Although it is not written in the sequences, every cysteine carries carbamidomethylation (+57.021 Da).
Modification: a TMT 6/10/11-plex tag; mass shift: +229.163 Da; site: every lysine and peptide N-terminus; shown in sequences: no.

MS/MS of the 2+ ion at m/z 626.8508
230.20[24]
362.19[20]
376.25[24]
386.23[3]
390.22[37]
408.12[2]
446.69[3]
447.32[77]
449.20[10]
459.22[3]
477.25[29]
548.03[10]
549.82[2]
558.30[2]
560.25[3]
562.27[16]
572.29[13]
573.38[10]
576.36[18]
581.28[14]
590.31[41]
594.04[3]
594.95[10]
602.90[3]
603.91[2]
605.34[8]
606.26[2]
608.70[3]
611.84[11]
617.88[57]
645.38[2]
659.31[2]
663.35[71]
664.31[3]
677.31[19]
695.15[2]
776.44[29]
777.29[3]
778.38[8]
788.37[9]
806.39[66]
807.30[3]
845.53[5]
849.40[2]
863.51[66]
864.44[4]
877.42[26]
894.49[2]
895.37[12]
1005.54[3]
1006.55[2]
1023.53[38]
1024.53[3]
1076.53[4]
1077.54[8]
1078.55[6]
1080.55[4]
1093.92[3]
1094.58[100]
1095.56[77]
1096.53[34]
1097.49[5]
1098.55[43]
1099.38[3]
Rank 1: CSISEAK
Estimated probability: 99%
Modifications: only the fixed ones
Formula: C47[13C]8H95N11[15N]2O17S
Theoretical neutral mass: 1251.6899 Da
Mass error: -2.3 ppm
Share of listed intensity explained: 59%
Bond coverage: 6 of 6
Neutral mass: 1251.687 Da
Assigned peaks: 362.19 a1 | 376.25 y1 | 390.22 b1 | 447.32 y2 | 449.20 a2 | 459.22 b2-H2O | 477.25 b2 | 558.30 y3-H2O | 562.27 a3 | 572.29 b3-H2O | 576.36 y3 | 590.31 b3 | 617.88 precursor-H2O 2+ | 645.38 y4-H2O | 659.31 b4-H2O | 663.35 y4 | 664.31 y4 13C | 677.31 b4 | 776.44 y5 | 777.29 y5 13C | 778.38 a5 | 788.37 b5-H2O | 806.39 b5 | 807.30 b5 13C | 845.53 y6-H2O | 849.40 a6 | 863.51 y6 | 864.44 y6 13C | 877.42 b6

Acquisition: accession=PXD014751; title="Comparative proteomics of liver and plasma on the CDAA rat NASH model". Sample from Rattus norvegicus. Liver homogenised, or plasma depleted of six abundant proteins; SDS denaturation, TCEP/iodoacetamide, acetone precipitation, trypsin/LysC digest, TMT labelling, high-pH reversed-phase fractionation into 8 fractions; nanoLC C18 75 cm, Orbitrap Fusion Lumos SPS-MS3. Sample details: strain: Han Wistar (RjHan:WI); time: 12 weeks on diet; diet: CDAA and CSAA animals mixed in one TMT plex. The digesting enzyme was trypsin. Spectra from Orbitrap Fusion Lumos, fragmentation method CID. Fragments were measured at unit resolution, so match them within 0.5 m/z.